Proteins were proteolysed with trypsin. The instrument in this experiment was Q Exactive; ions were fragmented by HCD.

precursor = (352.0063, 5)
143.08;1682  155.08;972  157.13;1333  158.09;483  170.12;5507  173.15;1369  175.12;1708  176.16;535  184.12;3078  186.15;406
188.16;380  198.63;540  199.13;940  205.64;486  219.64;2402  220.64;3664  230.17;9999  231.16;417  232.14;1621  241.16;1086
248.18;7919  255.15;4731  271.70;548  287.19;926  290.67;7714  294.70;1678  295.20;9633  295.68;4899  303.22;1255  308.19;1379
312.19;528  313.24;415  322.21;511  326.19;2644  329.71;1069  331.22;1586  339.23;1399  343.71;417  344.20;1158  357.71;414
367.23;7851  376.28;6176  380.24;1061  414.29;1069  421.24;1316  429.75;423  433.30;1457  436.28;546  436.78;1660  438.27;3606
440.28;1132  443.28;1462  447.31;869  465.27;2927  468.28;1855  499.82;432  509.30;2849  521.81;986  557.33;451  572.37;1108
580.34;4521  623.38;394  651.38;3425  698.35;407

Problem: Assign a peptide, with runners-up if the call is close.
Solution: [TMT6plex]-HAAAALAAM[Oxidation]NGRK[TMT6plex] [0.99]

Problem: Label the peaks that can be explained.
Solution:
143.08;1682[internal AA]  155.08;972[n/a]  157.13;1333[n/a]  158.09;483[n/a]  170.12;5507[n/a]  173.15;1369[n/a]  175.12;1708[n/a]  176.16;535[n/a]  184.12;3078[b1++]  186.15;406[n/a]
188.16;380[n/a]  198.63;540[n/a]  199.13;940[n/a]  205.64;486[n/a]  219.64;2402[b2++]  220.64;3664[n/a]  230.17;9999[whole tag]  231.16;417[n/a]  232.14;1621[n/a]  241.16;1086[n/a]
248.18;7919[n/a]  255.15;4731[b3++]  271.70;548[n/a]  287.19;926[n/a]  290.67;7714[b4++]  294.70;1678[n/a]  295.20;9633[y3++]  295.68;4899[n/a]  303.22;1255[n/a]  308.19;1379[n/a]
312.19;528[n/a]  313.24;415[n/a]  322.21;511[n/a]  326.19;2644[b5++]  329.71;1069[n/a]  331.22;1586[n/a]  339.23;1399[a1]  343.71;417[y4-NH3++]  344.20;1158[n/a]  357.71;414[n/a]
367.23;7851[b1]  376.28;6176[y1]  380.24;1061[n/a]  414.29;1069[n/a]  421.24;1316[n/a]  429.75;423[n/a]  433.30;1457[n/a]  436.28;546[n/a]  436.78;1660[n/a]  438.27;3606[b2]
440.28;1132[n/a]  443.28;1462[n/a]  447.31;869[n/a]  465.27;2927[n/a]  468.28;1855[n/a]  499.82;432[n/a]  509.30;2849[b3]  521.81;986[n/a]  557.33;451[n/a]  572.37;1108[y3-NH3]
580.34;4521[b4]  623.38;394[a5]  651.38;3425[b5]  698.35;407[n/a]

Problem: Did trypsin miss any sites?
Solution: The sequence shows 1: after R12.

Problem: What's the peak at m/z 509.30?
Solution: m/z 509.30 is due to b3, that is, the first 3 residues (HAA), charge 1+.